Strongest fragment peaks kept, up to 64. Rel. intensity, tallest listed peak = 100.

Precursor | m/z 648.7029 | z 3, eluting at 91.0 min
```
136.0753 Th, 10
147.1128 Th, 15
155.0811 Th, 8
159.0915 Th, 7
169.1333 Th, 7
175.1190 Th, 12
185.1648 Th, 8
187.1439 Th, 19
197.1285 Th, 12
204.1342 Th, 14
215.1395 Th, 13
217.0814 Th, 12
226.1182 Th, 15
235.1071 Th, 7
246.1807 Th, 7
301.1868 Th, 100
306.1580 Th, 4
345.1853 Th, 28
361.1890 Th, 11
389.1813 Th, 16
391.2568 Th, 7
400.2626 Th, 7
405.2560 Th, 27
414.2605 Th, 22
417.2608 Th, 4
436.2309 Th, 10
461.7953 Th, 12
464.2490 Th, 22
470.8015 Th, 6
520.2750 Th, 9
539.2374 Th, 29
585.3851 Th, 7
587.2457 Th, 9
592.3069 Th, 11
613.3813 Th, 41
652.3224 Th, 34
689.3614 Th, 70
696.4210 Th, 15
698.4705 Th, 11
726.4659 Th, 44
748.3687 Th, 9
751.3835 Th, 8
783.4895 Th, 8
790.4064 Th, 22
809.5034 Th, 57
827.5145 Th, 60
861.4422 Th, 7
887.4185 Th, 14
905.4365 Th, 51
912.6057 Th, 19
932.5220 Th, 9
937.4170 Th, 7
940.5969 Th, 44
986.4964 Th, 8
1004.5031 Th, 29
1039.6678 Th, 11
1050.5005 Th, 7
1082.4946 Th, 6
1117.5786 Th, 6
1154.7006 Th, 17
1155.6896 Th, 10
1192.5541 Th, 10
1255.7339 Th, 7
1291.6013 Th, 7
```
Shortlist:
* FRLPVITLVDTPGAYPGK, high
Modified residues: none; Theoretical neutral mass: 1943.0880 Da; Error: -0.6 ppm; Explained intensity: 78%; Bonds covered: 13 of 17; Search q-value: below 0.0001; Observed mass: 1943.087 Da; Stretches of unproven order: F1-L3, P4-V5, G13-A14
Ion assignments:
301.1868,y3
689.3614,y7
827.5145,b7
809.5034,b7-H2O
905.4365,y9
726.4659,b6
940.5969,b8
613.3813,b5
1004.5031,y10
345.1853,y7^2
405.2560,b7-H2O^2
414.2605,b7^2
790.4064,y8
464.2490,y4
912.6057,a8
187.1439,int IT-CO
1154.7006,b10
389.1813,int PGAY
226.1182,int PGA
147.1128,y1
887.4185,y9-H2O
204.1342,y2
215.1395,int IT
461.7953,b8-H2O^2
217.0814,int DT
197.1285,int PV
698.4705,a6
592.3069,y6
1039.6678,b9
136.0753,imm. Y
155.0811,int PG
986.4964,y10-H2O
169.1333,int PV-CO
585.3851,a5
235.1071,int AY
1255.7339,b11
1117.5786,y11
470.8015,b8^2
417.2608,b3

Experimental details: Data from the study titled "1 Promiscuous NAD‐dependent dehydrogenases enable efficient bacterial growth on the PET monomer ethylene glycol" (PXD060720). The sample material stems from Paracoccus denitrificans SD1. Sample details: material: cells. Protease used: trypsin. Which instrument and fragmentation? Orbitrap Exploris 480 and HCD.